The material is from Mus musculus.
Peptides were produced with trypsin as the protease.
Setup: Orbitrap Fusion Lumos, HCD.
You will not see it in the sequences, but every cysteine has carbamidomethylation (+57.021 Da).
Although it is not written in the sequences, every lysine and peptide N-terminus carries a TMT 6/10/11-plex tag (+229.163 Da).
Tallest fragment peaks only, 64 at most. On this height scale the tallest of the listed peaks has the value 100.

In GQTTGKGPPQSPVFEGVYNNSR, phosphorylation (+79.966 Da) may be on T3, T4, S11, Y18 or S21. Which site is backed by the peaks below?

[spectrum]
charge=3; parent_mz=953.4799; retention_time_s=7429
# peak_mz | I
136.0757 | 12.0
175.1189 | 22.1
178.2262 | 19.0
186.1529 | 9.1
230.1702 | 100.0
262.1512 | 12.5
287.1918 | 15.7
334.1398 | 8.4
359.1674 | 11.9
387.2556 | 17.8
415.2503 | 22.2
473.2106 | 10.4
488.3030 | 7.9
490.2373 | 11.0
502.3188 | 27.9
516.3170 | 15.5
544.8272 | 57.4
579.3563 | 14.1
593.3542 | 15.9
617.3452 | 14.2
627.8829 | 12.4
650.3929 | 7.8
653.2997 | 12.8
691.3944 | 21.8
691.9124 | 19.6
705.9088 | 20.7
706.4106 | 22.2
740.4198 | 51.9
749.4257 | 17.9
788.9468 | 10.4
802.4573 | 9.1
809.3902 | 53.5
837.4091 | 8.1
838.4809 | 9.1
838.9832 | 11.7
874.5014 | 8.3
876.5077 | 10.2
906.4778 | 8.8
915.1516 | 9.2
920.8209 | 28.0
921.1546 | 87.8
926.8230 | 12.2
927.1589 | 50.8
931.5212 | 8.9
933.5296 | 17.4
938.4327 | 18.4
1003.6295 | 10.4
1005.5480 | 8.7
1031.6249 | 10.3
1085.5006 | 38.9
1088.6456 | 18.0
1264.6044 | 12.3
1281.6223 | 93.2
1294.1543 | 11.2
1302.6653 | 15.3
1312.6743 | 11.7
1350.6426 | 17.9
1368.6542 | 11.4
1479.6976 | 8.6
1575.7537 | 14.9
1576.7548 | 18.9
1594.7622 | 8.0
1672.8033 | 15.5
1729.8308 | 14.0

S11, not T4, is consistent with b(7)²⁺ at 544.8272, b(10)²⁺ at 705.9088 and b(7) at 1088.6456. The assignment to S11 agrees with y(7) at 809.3902, y(9) at 1085.5006 and y(11) at 1281.6223, while the assignment to Y18 does not. A modification at S11 accounts for b(7)²⁺ at 544.8272, b(10)²⁺ at 705.9088 and b(7) at 1088.6456, whereas one at T3 does not. The modification lies on S11, hence GQTTGKGPPQS[Phospho]PVFEGVYNNSR.

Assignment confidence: secure
Peak labels: 175.1189 [y(1)]; 262.1512 [y(2)]; 490.2373 [y(4)]; 653.2997 [y(5)]; 809.3902 [y(7)]; 938.4327 [y(8)]; 1085.5006 [y(9)]; 1281.6223 [y(11)]; 287.1918 [b(1)]; 415.2503 [b(2)]; 617.3452 [b(4)]; 1031.6249 [b(6)]; 516.3170 [b(6)²⁺]; 1088.6456 [b(7)]; 544.8272 [b(7)²⁺]; 593.3542 [b(8)²⁺]; 705.9088 [b(10)²⁺]; 359.1674 [y(3)-NH3]; 473.2106 [y(4)-NH3]; 1264.6044 [y(11)-NH3]; 1350.6426 [y(12)-H3PO4]; 1575.7537 [y(14)-H3PO4]; 1672.8033 [y(15)-H3PO4]; 1729.8308 [y(16)-H3PO4]; 740.4198 [b(11)-H3PO4²⁺]; 788.9468 [b(12)-H3PO4²⁺]; 838.4809 [b(13)-H3PO4²⁺]; 387.2556 [a(2)]; 488.3030 [a(3)]; 1003.6295 [a(6)]; 920.8209 [precursor-H3PO4³⁺]; 334.1398 [internal FEG]; 136.0757 [immonium Y]; 230.1702 [intact tag]; 706.4106 [b(10)²⁺ 13C]; 838.9832 [b(13)-H3PO4²⁺ 13C]; 921.1546 [precursor-H3PO4³⁺ 13C]; 1576.7548 [y(14)-H3PO4 13C]